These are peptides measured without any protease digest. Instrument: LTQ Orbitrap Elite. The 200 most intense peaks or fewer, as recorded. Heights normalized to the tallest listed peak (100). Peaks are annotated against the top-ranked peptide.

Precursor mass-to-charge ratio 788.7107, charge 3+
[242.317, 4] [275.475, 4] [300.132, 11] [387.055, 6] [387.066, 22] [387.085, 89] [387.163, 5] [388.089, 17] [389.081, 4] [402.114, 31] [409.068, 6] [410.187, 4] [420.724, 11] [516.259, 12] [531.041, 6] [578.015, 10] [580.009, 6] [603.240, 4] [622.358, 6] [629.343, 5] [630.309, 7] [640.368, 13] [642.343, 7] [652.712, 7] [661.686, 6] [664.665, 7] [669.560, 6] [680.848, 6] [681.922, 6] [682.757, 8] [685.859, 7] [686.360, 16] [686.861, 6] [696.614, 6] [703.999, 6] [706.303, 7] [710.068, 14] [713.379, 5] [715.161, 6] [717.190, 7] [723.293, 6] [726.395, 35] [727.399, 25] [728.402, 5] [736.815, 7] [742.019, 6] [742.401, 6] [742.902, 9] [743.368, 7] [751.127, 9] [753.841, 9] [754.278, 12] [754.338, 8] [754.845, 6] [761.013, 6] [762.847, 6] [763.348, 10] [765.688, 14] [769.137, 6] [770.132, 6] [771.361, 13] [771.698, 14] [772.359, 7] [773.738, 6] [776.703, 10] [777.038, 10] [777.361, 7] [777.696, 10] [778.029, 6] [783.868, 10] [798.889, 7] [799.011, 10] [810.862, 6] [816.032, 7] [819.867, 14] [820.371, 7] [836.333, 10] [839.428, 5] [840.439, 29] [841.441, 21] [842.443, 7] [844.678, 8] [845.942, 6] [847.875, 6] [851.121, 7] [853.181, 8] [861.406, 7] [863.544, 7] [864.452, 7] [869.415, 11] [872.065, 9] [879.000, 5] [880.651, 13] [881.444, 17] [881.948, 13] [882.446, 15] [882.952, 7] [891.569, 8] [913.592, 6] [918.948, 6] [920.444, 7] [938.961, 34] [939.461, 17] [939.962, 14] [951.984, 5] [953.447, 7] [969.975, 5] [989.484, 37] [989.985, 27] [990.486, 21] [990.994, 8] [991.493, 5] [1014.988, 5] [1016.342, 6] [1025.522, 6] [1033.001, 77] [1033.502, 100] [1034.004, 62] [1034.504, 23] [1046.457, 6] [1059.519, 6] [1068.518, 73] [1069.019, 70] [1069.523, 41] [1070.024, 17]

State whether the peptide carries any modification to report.
Negative.

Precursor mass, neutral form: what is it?
In daltons, 2363.110, from (m/z − 1.00728) × 3.

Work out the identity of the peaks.
516.259 y5, 629.343 y6, 726.395 y7, 840.439 y8, 420.724 y8++, 642.343 y12++, 685.859 y13++, 742.401 y14++, 881.444 y16++, 938.961 y17++, 989.484 y18++, 1033.001 y19++, 1068.518 y20++, 300.132 b3, 387.163 b4, 603.240 b6, 706.303 b13++, 762.847 b14++, 819.867 b15++, 953.447 b18++, 1059.519 y20-H2O++, 753.841 b14-H2O++, 810.862 b15-H2O++, 727.399 y7 isotope, 728.402 y7 2nd isotope, 742.902 y14++ isotope, 754.338 b14-H2O++ isotope, 754.845 b14-H2O++ 2nd isotope, 763.348 b14++ isotope, 820.371 b15++ isotope, 841.441 y8 isotope, 842.443 y8 2nd isotope, 881.948 y16++ isotope, 882.446 y16++ 2nd isotope, 882.952 y16++ 3rd isotope, 939.461 y17++ isotope, 939.962 y17++ 2nd isotope, 989.985 y18++ isotope, 990.486 y18++ 2nd isotope, 990.994 y18++ 3rd isotope, 1033.502 y19++ isotope, 1034.004 y19++ 2nd isotope, 1034.504 y19++ 3rd isotope, 1069.019 y20++ isotope, 1069.523 y20++ 2nd isotope, 1070.024 y20++ 3rd isotope

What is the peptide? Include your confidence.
{"NNASTDYDLSDKSINPLGGFVH": "99%"}

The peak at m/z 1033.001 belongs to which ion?
The peak at m/z 1033.001 is assigned to y19++, which represents the last 19 residues (STDYDLSDKSINPLGGFVH), charge 2+.

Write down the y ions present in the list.
y5, y6, y7, y8, y12, y13, y14, y16, y17, y18, y19 and y20.